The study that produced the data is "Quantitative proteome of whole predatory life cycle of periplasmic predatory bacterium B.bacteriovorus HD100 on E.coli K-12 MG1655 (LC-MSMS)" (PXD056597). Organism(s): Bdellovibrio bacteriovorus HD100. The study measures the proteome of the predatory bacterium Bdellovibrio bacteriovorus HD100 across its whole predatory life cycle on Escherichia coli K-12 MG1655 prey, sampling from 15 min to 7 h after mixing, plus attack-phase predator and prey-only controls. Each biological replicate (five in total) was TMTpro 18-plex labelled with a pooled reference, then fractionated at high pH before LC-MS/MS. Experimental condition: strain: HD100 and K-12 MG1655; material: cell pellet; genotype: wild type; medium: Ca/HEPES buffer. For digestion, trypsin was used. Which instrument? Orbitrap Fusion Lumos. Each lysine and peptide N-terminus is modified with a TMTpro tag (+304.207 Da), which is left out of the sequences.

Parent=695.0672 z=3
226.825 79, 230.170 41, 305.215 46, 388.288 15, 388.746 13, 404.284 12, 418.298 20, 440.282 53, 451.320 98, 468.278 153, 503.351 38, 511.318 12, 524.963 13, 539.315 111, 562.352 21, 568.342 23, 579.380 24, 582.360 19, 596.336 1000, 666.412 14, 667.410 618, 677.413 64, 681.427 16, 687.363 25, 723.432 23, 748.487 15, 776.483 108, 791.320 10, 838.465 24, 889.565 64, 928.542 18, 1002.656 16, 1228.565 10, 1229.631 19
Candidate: ITTGVLLNEDGSQK
How sure: 99%
Runners-up: -
Mods: only the fixed ones
Calculated monoisotopic mass: 2082.1818 Da
Error: -1.0 ppm
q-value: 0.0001
From protein: DNA-directed RNA polymerase subunit beta (rpoB, Q6MJ09)
Location: 1005-1018
Precursor neutral mass: 2082.180 Da
Order not fixed by the main ion series: T2-G4, N8-E9
Annotation:
226.825 79 none, 230.170 41 none, 305.215 46 tag ion, 388.288 15 none, 388.746 13 none, 404.284 12 none, 418.298 20 b1, 440.282 53 none, 451.320 98 y1, 468.278 153 none, 503.351 38 none, 511.318 12 none, 524.963 13 none, 539.315 111 none, 562.352 21 y2-NH3, 568.342 23 none, 579.380 24 y2, 582.360 19 none, 596.336 1000 none, 666.412 14 y3, 667.410 618 none, 677.413 64 b4, 681.427 16 none, 687.363 25 none, 723.432 23 y4, 748.487 15 a5, 776.483 108 b5, 791.320 10 none, 838.465 24 y5, 889.565 64 b6, 928.542 18 none, 1002.656 16 b7, 1228.565 10 none, 1229.631 19 none